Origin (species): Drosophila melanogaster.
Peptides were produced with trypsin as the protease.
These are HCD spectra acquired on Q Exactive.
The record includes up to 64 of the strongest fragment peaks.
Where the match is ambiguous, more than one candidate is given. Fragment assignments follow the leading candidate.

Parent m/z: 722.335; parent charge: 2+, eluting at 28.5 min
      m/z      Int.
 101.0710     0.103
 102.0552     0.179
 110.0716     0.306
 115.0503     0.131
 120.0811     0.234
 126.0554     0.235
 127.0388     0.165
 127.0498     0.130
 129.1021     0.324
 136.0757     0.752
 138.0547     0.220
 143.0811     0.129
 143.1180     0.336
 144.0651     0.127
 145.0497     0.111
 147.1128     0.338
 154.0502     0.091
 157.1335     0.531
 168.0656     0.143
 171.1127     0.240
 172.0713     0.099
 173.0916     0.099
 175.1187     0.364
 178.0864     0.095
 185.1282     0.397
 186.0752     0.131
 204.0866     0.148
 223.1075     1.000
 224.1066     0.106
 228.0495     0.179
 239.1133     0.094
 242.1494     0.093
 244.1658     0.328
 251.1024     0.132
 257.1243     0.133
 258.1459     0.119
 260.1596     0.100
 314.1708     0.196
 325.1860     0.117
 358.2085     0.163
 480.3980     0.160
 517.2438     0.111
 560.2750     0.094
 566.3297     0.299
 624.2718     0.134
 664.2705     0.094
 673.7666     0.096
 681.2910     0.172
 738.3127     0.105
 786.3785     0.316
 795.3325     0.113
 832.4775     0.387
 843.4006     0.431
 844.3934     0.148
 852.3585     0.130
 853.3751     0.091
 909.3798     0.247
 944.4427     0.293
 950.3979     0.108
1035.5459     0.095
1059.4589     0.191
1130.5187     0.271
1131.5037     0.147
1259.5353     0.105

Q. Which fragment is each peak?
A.
y1 +R	175.12
y4 +QEQ	560.28
y6 +PE	786.38
y7 +G	843.40
y8 +T	944.44
y9 +D	1059.46
y10 +A	1130.52
y11 +E	1259.54
b2 +AL	185.13
b3 +E	314.17
a2	157.13
Q immonium	101.07
E immonium	102.06

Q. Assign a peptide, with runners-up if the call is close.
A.
1. ALEADTGPEQEQR: very likely

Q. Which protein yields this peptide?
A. DNA polymerase subunit gamma-1, mitochondrial (PolG1, Q27607), residues 986 to 998.

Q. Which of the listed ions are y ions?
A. y1, y4, y6, y7, y8, y9, y10 and y11.

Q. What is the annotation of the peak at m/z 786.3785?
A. The m/z 786.3785 peak is y6, meaning the last 6 residues (PEQEQR), charge 1+.